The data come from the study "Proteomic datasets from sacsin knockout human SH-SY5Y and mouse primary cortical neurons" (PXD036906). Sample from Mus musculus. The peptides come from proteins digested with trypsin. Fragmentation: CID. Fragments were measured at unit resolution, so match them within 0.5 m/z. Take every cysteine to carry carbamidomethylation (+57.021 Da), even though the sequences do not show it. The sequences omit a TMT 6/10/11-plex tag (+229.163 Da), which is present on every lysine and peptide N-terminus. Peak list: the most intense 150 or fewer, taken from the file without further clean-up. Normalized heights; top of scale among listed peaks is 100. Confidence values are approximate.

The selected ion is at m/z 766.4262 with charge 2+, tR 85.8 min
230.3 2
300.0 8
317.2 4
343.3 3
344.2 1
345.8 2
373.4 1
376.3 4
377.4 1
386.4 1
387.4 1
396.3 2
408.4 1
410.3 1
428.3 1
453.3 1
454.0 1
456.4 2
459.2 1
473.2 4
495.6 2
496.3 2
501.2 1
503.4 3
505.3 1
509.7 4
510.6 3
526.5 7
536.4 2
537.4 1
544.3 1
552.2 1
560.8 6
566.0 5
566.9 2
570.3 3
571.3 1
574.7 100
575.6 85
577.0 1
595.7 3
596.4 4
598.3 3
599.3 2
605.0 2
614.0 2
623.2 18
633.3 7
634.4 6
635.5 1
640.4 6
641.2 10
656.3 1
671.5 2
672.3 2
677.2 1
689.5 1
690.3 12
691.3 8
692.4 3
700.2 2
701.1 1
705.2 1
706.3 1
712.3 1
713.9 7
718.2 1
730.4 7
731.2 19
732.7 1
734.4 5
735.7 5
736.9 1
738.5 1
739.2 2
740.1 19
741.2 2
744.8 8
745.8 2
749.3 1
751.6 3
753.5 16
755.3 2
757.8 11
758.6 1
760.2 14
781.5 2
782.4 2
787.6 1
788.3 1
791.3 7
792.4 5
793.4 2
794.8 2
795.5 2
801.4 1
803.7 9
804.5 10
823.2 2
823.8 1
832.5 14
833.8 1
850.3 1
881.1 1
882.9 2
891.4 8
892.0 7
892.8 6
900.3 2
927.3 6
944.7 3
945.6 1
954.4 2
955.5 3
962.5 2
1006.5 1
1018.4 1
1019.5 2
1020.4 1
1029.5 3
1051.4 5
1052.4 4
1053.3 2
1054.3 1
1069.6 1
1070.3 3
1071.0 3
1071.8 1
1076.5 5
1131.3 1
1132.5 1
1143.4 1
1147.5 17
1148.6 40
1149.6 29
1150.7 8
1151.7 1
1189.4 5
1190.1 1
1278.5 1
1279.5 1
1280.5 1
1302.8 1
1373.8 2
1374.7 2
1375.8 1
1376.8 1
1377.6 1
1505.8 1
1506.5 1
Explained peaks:
731.2: y6
891.4: y7 +C
962.5: y8 +A
1076.5: y9 +N
1189.4: y10 +I
570.3: b3 +LIN
641.2: b4 +A
1029.5: b7 +CVE
623.2: b4-H2O
571.3: b3 isotope
Possible identities:
  LINACVENTLR: 90%
Elemental formula: C62[13C]4H115N18[15N]O20S
Error: -0.8 ppm
Protein: Phospholipid-transporting ATPase ABCA3 (Abca3, Q8R420)
Neutral mass: 1530.838 Da
Order taken from the database: V6-E7, N8-R11